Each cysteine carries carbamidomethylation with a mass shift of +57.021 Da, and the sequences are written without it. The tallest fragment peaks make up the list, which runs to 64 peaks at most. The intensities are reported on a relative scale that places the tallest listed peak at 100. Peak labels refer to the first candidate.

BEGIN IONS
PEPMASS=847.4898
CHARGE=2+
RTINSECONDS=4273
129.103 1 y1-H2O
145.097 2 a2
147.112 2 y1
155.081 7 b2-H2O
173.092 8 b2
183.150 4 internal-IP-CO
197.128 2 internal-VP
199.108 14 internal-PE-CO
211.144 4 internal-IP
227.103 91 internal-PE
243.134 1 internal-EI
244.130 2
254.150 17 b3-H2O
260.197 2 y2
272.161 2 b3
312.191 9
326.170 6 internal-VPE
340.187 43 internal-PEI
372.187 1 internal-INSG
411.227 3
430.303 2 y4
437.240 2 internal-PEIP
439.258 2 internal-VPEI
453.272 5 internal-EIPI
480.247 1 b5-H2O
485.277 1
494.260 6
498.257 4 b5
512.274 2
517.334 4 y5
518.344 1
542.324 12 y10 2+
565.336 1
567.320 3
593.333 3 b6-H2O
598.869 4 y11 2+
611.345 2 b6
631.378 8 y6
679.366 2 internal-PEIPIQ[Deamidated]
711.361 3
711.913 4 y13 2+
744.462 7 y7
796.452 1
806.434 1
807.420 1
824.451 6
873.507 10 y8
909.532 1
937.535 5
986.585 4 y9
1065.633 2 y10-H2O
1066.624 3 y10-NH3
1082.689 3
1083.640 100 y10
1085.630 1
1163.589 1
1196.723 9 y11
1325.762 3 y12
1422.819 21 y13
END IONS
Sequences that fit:
1. ATVPEIPIQ[Deamidated]INSGLLK, firm
Theoretical neutral mass: 1692.9662 Da
Precursor error: -0.7 ppm
Source protein: Serine-repeat antigen protein 6 (SERA6, Q9TY96)
Position in protein: 164-179
Precursor neutral mass: 1692.965 Da
Order not fixed by the main ion series: A1-T2, G13-L14

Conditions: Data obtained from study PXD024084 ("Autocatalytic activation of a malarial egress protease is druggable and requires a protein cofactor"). Sample organism: Plasmodium falciparum 3D7. Proteins were proteolysed with trypsin. How were the spectra acquired? On Orbitrap Fusion Lumos, using HCD.